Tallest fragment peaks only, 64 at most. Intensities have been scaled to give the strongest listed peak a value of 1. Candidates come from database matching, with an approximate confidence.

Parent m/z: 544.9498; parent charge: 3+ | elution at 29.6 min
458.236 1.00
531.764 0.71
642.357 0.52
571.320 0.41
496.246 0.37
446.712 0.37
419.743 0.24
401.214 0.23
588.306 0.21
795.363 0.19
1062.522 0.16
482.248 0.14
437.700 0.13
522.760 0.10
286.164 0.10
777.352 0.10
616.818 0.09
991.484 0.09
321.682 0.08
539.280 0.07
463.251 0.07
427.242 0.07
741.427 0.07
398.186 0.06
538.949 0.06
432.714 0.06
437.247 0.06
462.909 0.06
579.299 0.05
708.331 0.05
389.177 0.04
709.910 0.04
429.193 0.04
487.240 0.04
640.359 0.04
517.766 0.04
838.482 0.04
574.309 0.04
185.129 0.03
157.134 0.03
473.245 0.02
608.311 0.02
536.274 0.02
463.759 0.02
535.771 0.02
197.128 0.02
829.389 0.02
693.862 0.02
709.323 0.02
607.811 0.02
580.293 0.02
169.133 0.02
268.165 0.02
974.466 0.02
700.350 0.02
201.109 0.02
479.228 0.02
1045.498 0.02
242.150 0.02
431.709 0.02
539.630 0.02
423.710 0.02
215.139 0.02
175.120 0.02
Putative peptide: QEHLAESPVALGPER 99%
Precursor error: +0.5 ppm | Measured neutral mass: 1631.828 Da
Ion assignments: 175.12 y1 +R | 401.21 y3 +PE | 201.11 y3²⁺ | 458.24 y4 +G | 571.32 y5 +L | 286.16 y5²⁺ | 642.36 y6 +A | 321.68 y6²⁺ | 741.43 y7 +V | 838.48 y8 +P | 419.74 y8²⁺ | 708.33 b6 | 795.36 b7 +S | 398.19 b7²⁺ | 446.71 b8²⁺ +P | 991.48 b9 +V | 496.25 b9²⁺ | 1062.52 b10 +A | 531.76 b10²⁺ | 588.31 b11²⁺ +L | 616.82 b12²⁺ +G | 777.35 b7-H2O | 389.18 b7-H2O²⁺ | 974.47 b9-NH3 | 487.24 b9-H2O²⁺ | 1045.50 b10-NH3 | 522.76 b10-H2O²⁺ | 607.81 b12-H2O²⁺ | 538.95 parent-H2O³⁺ | 539.28 parent-NH3³⁺ | 157.13 int(LA-CO) | 169.13 int(PV-CO) | 185.13 int(LA) | 197.13 int(PV) | 242.15 int(ALG) | 268.17 int(PVA) | 608.31 b12-H2O²⁺ isotope

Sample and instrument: Fragmentation | HCD. The sample consists of synthetic peptides.